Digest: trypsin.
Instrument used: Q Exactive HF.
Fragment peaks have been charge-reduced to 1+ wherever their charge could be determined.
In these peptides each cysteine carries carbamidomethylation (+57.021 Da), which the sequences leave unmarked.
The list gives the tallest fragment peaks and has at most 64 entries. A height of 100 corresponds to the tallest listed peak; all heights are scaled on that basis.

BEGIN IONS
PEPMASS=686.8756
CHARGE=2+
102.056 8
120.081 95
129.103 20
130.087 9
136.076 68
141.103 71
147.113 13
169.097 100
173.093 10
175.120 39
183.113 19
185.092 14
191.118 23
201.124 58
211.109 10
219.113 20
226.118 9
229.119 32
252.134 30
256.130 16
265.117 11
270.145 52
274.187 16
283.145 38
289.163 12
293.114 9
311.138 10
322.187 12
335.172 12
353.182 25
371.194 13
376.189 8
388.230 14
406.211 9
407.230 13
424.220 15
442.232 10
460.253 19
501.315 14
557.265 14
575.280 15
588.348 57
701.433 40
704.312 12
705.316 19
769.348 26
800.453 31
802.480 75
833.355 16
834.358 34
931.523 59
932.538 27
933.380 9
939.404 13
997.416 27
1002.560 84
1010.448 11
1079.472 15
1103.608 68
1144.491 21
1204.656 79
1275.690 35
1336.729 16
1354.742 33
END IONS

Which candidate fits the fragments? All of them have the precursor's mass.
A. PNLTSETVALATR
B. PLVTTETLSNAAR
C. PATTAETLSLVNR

The answer is C, PATTAETLSLVNR.

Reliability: 99%
Interpreted peaks: immonium E (102.056) | a2 (141.103) | b2 (169.097) | int(AT) (173.093) | y1 (175.120) | int(LS-H2O) (183.113) | int(LS) (201.124) | b3-H2O (252.134) | b3 (270.145) | y2 (289.163) | b4-H2O (353.182) | b4 (371.194) | y3 (388.230) | b5-H2O (424.220) | b5 (442.232) | y4 (501.315) | y5 (588.348) | y6 (701.433) | y7 (802.480) | y8 (931.523) | y9 (1002.560) | y10 (1103.608) | y11 (1204.656) | y12 (1275.690)